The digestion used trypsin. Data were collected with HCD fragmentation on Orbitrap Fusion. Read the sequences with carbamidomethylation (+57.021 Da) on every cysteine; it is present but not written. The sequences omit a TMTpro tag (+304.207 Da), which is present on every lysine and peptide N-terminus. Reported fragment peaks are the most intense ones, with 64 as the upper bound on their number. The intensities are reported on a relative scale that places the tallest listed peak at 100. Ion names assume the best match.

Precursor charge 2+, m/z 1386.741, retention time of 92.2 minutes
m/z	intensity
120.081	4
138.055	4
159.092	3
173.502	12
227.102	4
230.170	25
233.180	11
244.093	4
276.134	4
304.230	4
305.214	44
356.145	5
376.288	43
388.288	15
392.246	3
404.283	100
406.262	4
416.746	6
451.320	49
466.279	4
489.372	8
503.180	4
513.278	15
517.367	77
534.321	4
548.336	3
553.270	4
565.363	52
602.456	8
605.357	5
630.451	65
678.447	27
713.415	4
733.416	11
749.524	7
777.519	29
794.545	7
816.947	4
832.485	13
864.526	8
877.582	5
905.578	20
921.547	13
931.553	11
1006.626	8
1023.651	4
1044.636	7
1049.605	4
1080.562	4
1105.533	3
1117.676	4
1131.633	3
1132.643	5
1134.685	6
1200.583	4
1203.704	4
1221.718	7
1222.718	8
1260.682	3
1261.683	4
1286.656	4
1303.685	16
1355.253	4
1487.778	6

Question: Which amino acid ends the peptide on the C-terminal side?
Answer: Lysine, i.e. K.

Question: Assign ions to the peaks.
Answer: 120.081: imm. F, 159.092: imm. W, 227.102: internal PE, 276.134: internal FQ, 305.214: intact tag, 356.145: internal PEE, 376.288: a1, 404.283: b1, 451.320: y1, 489.372: a2, 503.180: internal PEEM[Oxidation], 517.367: b2, 548.336: y2-NH3, 565.363: y2, 602.456: a3, 630.451: b3, 678.447: y3, 749.524: a4, 777.519: b4, 864.526: y4, 877.582: a5, 905.578: b5, 921.547: y5, 1006.626: b6, 1049.605: y6, 1132.643: y7-CH4SO, 1134.685: b7, 1203.704: b8-H2O, 1221.718: b8, 1222.718: b8+i, 1261.683: y8-CH4SO, 1487.778: y10-CH4SO

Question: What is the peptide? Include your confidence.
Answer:
  VLLFQTQSPEEM[Oxidation]QGWINK: confident, 99%

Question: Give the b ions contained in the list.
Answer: b1, b2, b3, b4, b5, b6, b7 and b8.